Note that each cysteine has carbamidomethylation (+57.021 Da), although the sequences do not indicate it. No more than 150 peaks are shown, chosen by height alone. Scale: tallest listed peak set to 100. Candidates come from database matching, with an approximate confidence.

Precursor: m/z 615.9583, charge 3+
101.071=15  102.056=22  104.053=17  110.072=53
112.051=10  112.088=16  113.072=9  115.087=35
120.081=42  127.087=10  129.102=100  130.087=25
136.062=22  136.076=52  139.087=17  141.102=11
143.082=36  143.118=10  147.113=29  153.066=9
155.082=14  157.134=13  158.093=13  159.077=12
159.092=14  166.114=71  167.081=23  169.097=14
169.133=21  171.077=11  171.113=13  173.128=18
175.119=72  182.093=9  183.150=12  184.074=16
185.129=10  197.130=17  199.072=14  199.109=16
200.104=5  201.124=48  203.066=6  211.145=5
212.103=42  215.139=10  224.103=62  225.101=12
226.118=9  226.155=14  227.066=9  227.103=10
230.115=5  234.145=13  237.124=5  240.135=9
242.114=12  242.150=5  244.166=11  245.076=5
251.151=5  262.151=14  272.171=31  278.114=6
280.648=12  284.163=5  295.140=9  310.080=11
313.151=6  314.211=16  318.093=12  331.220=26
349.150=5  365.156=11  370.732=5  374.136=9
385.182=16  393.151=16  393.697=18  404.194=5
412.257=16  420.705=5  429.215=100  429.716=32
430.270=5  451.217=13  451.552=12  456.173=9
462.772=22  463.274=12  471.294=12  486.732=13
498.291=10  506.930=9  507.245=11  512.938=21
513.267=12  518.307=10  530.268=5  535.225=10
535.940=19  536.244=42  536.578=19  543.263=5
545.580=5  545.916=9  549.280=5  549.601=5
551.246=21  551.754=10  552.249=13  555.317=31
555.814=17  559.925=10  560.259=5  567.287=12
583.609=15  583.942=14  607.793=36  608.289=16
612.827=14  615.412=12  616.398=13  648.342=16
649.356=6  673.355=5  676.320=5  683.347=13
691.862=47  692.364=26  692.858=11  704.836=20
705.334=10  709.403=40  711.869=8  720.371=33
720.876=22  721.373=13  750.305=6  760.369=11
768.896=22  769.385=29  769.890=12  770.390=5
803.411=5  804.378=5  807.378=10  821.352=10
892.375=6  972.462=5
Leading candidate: AAS[Phospho]PGSADNAPSPSKRPR
Confidence in the match: firm
Mods: phosphorylation on S3; Molecular formula: C72H121N26O29P; Error: +0.0 ppm; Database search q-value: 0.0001; From protein: SOM1 protein (NCU05791, V5IKI4); Neutral mass: 1844.853 Da
Explained peaks: 175.119 is y1, 272.171 is y2, 370.732 is y6(2+), 462.772 is y8(2+), 498.291 is y9(2+), 555.317 is y10(2+), 612.827 is y11(2+), 648.342 is y12(2+), 691.862 is y13(2+), 720.371 is y14(2+), 768.896 is y15(2+), 512.938 is y15(3+), 143.082 is b2, 310.080 is b3, 158.093 is y1-17, 683.347 is y13-17(2+), 803.411 is y16-98(2+), 212.103 is b3-98, 115.087 is a2, 224.103 is PGS-18 internal, 242.114 is PGS internal, 313.151 is PGSA internal, 112.088 is R-17 immonium, 463.274 is y8(2+) iso1, 555.814 is y10(2+) iso1, 692.364 is y13(2+) iso1, 720.876 is y14(2+) iso1, 721.373 is y14(2+) iso2

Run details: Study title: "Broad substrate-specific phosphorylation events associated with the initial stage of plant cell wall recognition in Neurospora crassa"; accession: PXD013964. This one is from Neurospora crassa. Protein digestion was performed with trypsin. The instrument used was Q Exactive.